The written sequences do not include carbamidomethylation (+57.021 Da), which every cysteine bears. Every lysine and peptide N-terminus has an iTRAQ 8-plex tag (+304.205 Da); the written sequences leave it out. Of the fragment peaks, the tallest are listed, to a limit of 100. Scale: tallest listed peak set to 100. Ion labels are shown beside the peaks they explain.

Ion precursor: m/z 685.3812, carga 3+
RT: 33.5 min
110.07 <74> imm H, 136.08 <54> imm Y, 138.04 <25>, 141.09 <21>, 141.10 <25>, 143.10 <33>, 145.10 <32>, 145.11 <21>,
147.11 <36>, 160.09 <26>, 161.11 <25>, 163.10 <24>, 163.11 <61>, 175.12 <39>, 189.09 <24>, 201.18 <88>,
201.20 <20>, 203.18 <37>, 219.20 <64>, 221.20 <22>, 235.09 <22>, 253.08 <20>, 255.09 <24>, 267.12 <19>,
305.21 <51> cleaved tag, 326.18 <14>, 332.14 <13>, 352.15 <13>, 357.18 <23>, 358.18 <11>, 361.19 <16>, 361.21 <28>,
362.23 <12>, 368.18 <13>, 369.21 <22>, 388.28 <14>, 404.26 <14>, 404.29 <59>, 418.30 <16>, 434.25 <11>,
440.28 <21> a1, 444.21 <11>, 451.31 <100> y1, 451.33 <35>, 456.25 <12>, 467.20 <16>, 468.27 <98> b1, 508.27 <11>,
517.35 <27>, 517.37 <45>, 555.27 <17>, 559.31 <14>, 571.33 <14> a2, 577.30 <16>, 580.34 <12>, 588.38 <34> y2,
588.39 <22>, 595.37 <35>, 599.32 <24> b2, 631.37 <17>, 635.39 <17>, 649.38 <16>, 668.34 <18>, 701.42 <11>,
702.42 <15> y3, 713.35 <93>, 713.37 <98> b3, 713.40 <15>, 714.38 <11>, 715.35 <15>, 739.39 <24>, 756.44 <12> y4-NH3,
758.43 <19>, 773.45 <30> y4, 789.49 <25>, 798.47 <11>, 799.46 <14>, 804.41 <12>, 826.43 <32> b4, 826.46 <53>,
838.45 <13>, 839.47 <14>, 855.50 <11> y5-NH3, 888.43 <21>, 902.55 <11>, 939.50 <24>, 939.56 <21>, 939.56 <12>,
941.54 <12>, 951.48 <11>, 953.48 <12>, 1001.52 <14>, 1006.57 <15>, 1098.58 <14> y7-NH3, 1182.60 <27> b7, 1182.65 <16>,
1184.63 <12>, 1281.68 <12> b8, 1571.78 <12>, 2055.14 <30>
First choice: YMNILQDVANHK
Estimated probability: 0.99
Modified residues: only the fixed ones | Calculated mass: 2053.1240 Da | Precursor mass error: -1.1 ppm | Intensity explained: 28% | Residues the ladder does not order: L5-D7

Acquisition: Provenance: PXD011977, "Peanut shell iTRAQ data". The origin of the sample is Arachis hypogaea. Experimental condition: run type: fraction series; material: shell; extract: high-pH reversed-phase peptide fraction; itraq channels: mixed treatment conditions. Enzyme: trypsin. Instrument: TripleTOF 5600.